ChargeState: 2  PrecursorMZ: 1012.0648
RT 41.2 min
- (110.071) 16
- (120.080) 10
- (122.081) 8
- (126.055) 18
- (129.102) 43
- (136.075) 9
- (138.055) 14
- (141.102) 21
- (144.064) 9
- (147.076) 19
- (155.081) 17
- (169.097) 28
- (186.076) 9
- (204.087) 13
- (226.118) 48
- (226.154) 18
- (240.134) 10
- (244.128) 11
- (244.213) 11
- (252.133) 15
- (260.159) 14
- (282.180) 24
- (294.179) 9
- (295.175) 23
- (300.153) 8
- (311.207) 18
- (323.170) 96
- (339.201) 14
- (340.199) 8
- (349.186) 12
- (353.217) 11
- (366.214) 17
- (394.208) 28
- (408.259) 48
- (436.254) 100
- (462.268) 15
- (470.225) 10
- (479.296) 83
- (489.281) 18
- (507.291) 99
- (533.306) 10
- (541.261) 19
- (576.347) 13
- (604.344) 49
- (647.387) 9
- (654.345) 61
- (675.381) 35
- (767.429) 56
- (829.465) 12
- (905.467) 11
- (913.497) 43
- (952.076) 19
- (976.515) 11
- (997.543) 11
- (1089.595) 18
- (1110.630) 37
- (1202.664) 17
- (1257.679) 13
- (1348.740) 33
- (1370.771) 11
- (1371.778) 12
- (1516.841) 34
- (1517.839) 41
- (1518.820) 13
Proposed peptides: {"APGPALPAPGPALPKEDALLQ": "almost certain, 98%"}
Mods: none; Backbone bonds with an ion: 11 of 20; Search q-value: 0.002; Neutral mass: 2022.115 Da; Order taken from the database: A1-P2, P9-A12, P14-L19
Peak annotations:
- y_1 +Q, 147.076
- y_2 +L, 260.159
- y_8, 913.497
- y_13, 1348.740
- y_15 +PA, 1516.841
- b_2 +AP, 169.097
- b_3 +G, 226.118
- b_4 +P, 323.170
- b_5 +A, 394.208
- b_6 +L, 507.291
- b_7 +P, 604.344
- b_8 +A, 675.381
- b_12, 997.543
- b_13 +L, 1110.630
- b_6-H2O, 489.281
- a_2, 141.102
- a_4, 295.175
- a_5, 366.214
- a_6, 479.296
- a_7, 576.347
- a_8, 647.387
- int. PGP, 252.133
- int. PAL, 282.180
- int. DAL, 300.153
- int. GPAL, 339.201
- int. ALPA, 353.217
- int. PGPAL, 436.254
- int. PKED, 470.225
- int. PGPALP, 533.306
- int. PKEDA, 541.261
- int. PKEDAL, 654.345
- y_15 iso1, 1517.839

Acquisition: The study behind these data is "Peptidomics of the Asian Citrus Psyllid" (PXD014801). Taxonomy: Diaphorina citri. No digest: the peptides were measured without adding a protease. These spectra were measured on Orbitrap Fusion Lumos.